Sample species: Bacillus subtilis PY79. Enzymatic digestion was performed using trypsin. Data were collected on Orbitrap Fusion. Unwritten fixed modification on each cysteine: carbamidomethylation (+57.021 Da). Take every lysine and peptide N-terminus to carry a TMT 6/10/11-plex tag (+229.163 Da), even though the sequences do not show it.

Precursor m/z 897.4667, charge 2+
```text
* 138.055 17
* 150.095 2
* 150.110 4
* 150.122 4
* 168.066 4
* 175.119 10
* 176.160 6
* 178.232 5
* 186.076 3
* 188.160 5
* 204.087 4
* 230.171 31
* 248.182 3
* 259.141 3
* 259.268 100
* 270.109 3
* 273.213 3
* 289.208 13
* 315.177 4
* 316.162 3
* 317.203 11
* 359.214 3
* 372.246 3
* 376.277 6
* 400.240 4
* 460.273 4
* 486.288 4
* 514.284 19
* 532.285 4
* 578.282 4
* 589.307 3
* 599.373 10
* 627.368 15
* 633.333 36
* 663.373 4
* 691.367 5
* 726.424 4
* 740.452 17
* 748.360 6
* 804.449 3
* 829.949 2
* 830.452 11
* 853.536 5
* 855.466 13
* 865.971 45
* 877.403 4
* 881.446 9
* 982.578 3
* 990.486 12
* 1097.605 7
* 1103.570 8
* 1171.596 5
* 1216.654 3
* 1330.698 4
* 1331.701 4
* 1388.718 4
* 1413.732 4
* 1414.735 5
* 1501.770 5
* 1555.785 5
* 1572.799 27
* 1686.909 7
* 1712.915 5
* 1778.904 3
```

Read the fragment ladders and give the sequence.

The precursor ion (m/z 897.4667, charge 2+) has a neutral mass of 1792.919 Da.

y ladder (C-terminus first), start = water + proton (19.018):
y1 175.119: +156.101 = R
y? 532.285: +357.166 = a stretch that the mass alone does not identify
y? 633.333: +101.048 = T
y? 748.360: +115.027 = D
y? 877.403: +129.043 = E
y? 990.486: +113.083 = L/I
y? 1103.570: +113.084 = L/I
y? 1216.654: +113.084 = L/I
y? 1330.698: +114.044 = N
Delta (MH+ - last y): 463.23 = possibly M(+15.99) + S, after taking off the terminal +229.16 (order not shown)

b series, read from the N-terminus, beginning at a proton (1.007):
b1 317.203: +316.196 = S with the terminal +229.16
b3 578.282: +261.079 = possibly C(+57.02) + T, or M(+15.99) + N (order not shown)
b4 691.367: +113.085 = L/I
b5 804.449: +113.082 = L/I

b 317.203 plus y 1330.698 differs from the neutral mass plus two protons by 147.03 = M(+15.99)

That gives SM(+15.99)NLLLEDT[gap 357.166]R; these steps do not settle the rest. L is written for L/I.

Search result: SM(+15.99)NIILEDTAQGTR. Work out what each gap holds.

AQGT accounts for the 357.166 gap (calc. 357.165).
Peptide mass: 1792.919 Da (calculated).

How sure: 99%
What each peak is: y1 at 175.119, whole tag at 230.171, y2-NH3 at 259.141, a1 at 289.208, y3-H2O at 315.177, y3-NH3 at 316.162, b1 at 317.203, b2-CH4SO at 400.240, b3-CH4SO at 514.284, y5 at 532.285, b3 at 578.282, b4-CH4SO at 627.368, y6 at 633.333, a4 at 663.373, b4 at 691.367, b5-CH4SO at 740.452, y7 at 748.360, b5 at 804.449, b6-CH4SO at 853.536, y8 at 877.403, b7-CH4SO at 982.578, y9 at 990.486, b8-CH4SO at 1097.605, y10 at 1103.570, y11 at 1216.654, y12 at 1330.698, y12 isotope at 1331.701, y13-CH4SO at 1413.732, y13-CH4SO isotope at 1414.735